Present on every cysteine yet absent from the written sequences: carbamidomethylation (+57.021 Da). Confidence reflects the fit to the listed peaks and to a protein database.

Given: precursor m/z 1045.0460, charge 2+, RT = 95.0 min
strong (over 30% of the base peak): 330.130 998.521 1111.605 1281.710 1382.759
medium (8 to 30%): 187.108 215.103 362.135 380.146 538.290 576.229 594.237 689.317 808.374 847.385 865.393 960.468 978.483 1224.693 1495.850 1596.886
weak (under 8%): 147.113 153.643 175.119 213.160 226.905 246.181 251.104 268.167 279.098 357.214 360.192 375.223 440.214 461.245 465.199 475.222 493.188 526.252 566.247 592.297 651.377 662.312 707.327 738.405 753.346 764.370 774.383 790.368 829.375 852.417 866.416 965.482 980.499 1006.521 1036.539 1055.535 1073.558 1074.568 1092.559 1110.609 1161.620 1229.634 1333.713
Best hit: DVDYTLTGLLPYSLYEVK
Estimated probability: 99%
PTMs: none
Molecular formula: C98H149N19O31
Explained intensity: 84%
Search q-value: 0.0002
Species: Pristionchus pacificus
Measured neutral mass: 2088.077 Da
Fragment matches: [(147.113, "y1"), (187.108, "a2"), (215.103, "b2"), (246.181, "y2"), (251.104, "int. YS"), (279.098, "int. DY"), (330.130, "b3"), (357.214, "y3-18"), (362.135, "int. DYT-18"), (375.223, "y3"), (380.146, "int. DYT"), (465.199, "a4"), (493.188, "b4"), (538.290, "y4"), (566.247, "a5"), (576.229, "b5-18"), (594.237, "b5"), (651.377, "y5"), (689.317, "b6-18"), (707.327, "b6"), (738.405, "y6"), (753.346, "int. PYSLYE"), (790.368, "b7-18"), (808.374, "b7"), (847.385, "b8-18"), (865.393, "b8"), (960.468, "b9-18"), (978.483, "b9"), (980.499, "y8-18"), (998.521, "y8"), (1036.539, "prec-17^2+"), (1073.558, "b10-18"), (1074.568, "b10-18 M+1"), (1111.605, "y9"), (1224.693, "y10"), (1281.710, "y11"), (1382.759, "y12"), (1495.850, "y13"), (1596.886, "y14")]

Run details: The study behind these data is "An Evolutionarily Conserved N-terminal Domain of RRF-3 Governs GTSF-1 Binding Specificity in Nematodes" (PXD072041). The study covers Caenorhabditis briggsae and Pristionchus pacificus. Sample conditions: material: whole animals (gravid adults); genotype: wild type; treatment: IgG control (rabbit IgG); time: adult; extract: immunoprecipitation. enzyme=trypsin. Acquisition details: instrument Q Exactive Plus, fragmentation HCD.